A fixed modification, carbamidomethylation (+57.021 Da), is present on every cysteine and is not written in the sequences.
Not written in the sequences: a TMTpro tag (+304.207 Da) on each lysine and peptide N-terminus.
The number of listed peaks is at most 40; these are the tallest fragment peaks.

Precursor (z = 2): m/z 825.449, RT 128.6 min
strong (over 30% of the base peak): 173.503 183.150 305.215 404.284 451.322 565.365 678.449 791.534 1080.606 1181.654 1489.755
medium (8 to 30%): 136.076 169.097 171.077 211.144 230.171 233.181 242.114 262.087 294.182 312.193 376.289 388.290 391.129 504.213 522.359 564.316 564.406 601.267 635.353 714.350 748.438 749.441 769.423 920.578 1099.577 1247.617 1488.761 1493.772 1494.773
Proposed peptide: VCAYWSQK
Estimated confidence: 0.95
PTMs: only the fixed ones
Molecular formula: C63[13C]14H118N14[15N]4O19S
Calculated monoisotopic mass: 1648.8892 Da
Explained intensity: 20%
Bond coverage: 4 of 7
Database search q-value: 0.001
Protein's organism: Mus musculus
Stretches of unproven order: Y4-Q7
Peak identities: {"136.076": "immonium Y", "305.215": "whole tag", "376.289": "a1", "404.284": "b1", "451.322": "y1", "564.316": "b2", "635.353": "b3"}

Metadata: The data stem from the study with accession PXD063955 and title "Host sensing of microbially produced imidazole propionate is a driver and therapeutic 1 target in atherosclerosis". The sample originates from Mus musculus. Digestion: trypsin. Fragmentation by HCD; spectra measured on Orbitrap Fusion.